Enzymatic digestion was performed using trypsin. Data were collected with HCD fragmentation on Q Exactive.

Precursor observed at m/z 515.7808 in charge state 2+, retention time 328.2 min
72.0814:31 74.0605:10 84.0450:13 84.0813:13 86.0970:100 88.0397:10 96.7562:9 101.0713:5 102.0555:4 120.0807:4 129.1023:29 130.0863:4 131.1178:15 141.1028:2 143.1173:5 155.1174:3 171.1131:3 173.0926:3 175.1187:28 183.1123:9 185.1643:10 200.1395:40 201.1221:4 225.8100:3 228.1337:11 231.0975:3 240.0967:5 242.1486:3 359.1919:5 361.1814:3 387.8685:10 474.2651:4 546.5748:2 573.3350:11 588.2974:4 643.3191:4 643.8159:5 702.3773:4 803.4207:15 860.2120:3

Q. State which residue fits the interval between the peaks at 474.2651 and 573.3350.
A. For a gap of 99.0699, the match is valine (V), with residue mass 99.0684.

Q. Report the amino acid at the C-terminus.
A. Residue: arginine (R).

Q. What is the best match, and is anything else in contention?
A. NLTEVLADR
Match probability: 0.99

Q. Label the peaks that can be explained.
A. 86.0970 is imm. L/I; 200.1395 is a2; 72.0814 is imm. V; 175.1187 is y1; 803.4207 is y7; 84.0450 is imm. E-H2O; 228.1337 is b2; 573.3350 is y5; 74.0605 is imm. T; 88.0397 is imm. D; 474.2651 is y4; 102.0555 is imm. E; 702.3773 is y6; 361.1814 is y3; 231.0975 is int TE

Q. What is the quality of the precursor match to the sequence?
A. The calculated value is m/z 515.7800, and the resulting error is +1.5 ppm.

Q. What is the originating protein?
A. Band 7 domain-containing protein (TRIADDRAFT_63487, B3RKW0, Trichoplax adhaerens), residues 163 to 171.

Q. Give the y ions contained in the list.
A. y1, y3, y4, y5, y6 and y7.

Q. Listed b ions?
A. b2.